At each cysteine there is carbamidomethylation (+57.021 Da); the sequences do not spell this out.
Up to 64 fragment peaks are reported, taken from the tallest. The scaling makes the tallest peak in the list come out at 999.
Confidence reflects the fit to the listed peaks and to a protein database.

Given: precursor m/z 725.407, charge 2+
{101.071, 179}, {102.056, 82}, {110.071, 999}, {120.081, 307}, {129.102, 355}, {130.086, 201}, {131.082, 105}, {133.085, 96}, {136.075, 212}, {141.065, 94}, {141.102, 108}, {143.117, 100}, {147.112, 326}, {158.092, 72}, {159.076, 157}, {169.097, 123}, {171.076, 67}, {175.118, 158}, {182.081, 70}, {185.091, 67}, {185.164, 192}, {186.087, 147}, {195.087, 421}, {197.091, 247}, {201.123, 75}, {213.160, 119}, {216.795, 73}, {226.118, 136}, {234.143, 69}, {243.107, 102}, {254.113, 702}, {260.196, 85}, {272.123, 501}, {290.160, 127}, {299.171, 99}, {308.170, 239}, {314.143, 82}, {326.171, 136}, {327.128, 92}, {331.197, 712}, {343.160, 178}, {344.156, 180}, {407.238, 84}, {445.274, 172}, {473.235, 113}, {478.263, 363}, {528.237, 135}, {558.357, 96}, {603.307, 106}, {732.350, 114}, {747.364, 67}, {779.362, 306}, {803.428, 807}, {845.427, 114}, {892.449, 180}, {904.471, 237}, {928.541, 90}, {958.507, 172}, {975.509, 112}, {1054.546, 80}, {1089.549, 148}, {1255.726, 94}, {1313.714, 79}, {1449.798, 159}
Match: HGLVDEQILGQLK (confidence 99%)
Intensity explained: 35%
Bonds covered: 9 of 12
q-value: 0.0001
Source protein: Dystonin (Dst, A0A8I5ZQD4)
Location: 1791-1803
Residues whose order the peaks leave open: H1-G2, E6-Q7, G10-Q11
Fragment ions: 101.07: imm Q; 102.06: imm E; 110.07: imm H; 129.10: y1-H2O; 130.09: y1-NH3; 147.11: y1; 195.09: b2; 260.20: y2; 290.16: b3-H2O; 299.17: int LGQ; 308.17: b3; 407.24: b4; 445.27: y4; 558.36: y5; 779.36: b7; 892.45: b8; 928.54: y8; 1255.73: y11; 1449.80: precursor

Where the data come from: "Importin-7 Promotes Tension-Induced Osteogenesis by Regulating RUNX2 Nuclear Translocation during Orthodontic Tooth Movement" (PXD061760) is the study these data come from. The material is from Rattus norvegicus. Sample details: material: bone marrow mesenchymal stem cells (lysate); pull-down: anti-IPO7 antibody; extract: immunoprecipitate. Protease for the digest: trypsin. The instrument was Q Exactive. Charge deconvolution was applied to those fragments whose charge was readable.